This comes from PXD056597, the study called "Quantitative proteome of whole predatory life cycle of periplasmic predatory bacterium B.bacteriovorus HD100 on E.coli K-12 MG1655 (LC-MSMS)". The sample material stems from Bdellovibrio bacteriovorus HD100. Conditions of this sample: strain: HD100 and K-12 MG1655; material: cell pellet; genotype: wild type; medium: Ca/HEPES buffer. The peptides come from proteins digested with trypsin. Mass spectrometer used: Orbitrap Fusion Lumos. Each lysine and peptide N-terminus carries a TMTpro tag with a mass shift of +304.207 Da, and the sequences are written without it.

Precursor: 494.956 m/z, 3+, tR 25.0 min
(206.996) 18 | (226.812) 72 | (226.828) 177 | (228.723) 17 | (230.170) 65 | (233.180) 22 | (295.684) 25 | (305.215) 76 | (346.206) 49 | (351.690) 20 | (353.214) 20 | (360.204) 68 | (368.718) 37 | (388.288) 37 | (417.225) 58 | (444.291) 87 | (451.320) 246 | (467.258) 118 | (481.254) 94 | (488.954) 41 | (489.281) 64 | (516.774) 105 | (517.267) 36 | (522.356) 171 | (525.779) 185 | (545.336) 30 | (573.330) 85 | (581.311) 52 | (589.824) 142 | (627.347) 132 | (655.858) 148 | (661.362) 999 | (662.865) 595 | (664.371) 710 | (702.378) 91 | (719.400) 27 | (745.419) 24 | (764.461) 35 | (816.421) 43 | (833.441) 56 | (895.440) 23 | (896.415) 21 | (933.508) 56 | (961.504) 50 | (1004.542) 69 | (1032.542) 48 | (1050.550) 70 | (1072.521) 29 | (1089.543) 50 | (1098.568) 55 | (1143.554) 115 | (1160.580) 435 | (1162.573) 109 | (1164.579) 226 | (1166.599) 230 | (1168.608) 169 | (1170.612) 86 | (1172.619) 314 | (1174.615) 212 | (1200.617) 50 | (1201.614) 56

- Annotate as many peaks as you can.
  b2++ = 295.684, whole tag = 305.215, b3-NH3++ = 351.690, b3++ = 360.204, b4++ = 417.225, y1 = 451.320, b5++ = 481.254, precursor-H2O+++ = 488.954, precursor-NH3+++ = 489.281, b6++ = 516.774, y2 = 522.356, b2-NH3 = 573.330, b3-NH3 = 702.378, b3 = 719.400, y4 = 764.461, b4-NH3 = 816.421, b4 = 833.441, a5 = 933.508, b5 = 961.504, y6-H2O = 1004.542, b6 = 1032.542

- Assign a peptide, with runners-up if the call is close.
  REENQAK
Match confidence: 99%

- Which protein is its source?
  Methyl-accepting chemotaxis protein (trg, Q6MJZ4), residues 121 to 127.

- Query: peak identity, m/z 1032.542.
  m/z 1032.542: b6, the first 6 residues (REENQA), charge 1+.

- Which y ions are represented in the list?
  y1, y2 and y4.